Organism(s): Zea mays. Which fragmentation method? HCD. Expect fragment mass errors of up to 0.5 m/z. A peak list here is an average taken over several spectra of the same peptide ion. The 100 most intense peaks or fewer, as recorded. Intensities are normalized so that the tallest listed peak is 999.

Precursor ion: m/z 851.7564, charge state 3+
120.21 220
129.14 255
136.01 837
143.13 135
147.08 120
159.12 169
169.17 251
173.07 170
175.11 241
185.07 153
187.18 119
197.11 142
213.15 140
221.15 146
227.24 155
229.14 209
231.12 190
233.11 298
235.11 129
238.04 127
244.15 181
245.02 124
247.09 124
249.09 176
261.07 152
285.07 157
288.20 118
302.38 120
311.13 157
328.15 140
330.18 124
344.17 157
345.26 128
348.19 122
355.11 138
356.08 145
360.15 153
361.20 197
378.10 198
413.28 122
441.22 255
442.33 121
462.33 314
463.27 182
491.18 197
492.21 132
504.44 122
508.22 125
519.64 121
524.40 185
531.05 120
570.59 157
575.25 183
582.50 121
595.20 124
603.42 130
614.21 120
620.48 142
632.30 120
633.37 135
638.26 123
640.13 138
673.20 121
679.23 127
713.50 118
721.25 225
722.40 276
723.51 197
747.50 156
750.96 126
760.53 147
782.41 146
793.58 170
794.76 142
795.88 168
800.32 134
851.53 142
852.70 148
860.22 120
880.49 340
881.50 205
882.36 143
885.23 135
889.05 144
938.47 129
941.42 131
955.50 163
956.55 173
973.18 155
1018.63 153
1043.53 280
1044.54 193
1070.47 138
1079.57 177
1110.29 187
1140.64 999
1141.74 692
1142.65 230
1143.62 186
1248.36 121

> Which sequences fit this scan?
FTEIFPVEDTAYPYSAFITSVR
ID confidence: 99%
Could also be: nothing close

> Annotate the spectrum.
1140.64 is y10 or b20^2+, 136.01 is imm. Y, 880.49 is y8, 462.33 is y4, 1043.53 is y9, 722.40 is y6, 175.11 is y1, 881.50 is y8 iso1, 378.10 is b3, 491.18 is b4, 361.20 is y3, 1044.54 is y9 iso1, 231.12 is b2-18, 575.25 is y5, 249.09 is b2, 793.58 is y7, 795.88 is y14^2+, 344.17 is y3-17, 360.15 is b3-18, 221.15 is a2, 638.26 is b5